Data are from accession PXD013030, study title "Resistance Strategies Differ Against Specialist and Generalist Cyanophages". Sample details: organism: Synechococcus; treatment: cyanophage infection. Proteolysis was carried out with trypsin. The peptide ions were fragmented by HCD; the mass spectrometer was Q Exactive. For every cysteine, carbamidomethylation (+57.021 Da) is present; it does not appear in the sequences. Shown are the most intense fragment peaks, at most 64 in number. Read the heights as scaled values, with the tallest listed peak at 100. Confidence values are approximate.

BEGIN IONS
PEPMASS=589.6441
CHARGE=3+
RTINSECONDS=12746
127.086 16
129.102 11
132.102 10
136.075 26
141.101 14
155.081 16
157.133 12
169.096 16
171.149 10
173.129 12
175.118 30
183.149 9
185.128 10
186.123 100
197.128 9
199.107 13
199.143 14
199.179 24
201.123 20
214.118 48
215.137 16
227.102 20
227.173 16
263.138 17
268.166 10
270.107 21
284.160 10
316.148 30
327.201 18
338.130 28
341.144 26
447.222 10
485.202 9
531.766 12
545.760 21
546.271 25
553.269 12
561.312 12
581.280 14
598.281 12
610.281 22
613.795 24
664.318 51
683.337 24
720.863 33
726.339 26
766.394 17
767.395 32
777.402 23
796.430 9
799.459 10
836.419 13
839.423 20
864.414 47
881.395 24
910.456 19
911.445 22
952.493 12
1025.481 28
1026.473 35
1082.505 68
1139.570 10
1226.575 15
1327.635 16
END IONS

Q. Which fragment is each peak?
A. 175.118 y1; 186.123 a2; 214.118 b2; 316.148 internal SLD; 327.201 b3; 447.222 y7-H2O++; 546.271 y4; 613.795 y10++; 664.318 y11++; 683.337 y5; 720.863 y12++; 777.402 y13++; 911.445 y7; 1026.473 y8; 1226.575 y10; 1327.635 y11

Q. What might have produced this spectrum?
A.
1) NVILTSLDDLHNWAR | 0.99

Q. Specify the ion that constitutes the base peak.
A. The m/z 186.123 peak is a2, meaning the first 2 residues (NV), charge 1+, minus CO.

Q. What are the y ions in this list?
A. y1, y4, y5, y7, y8, y10, y11, y12 and y13.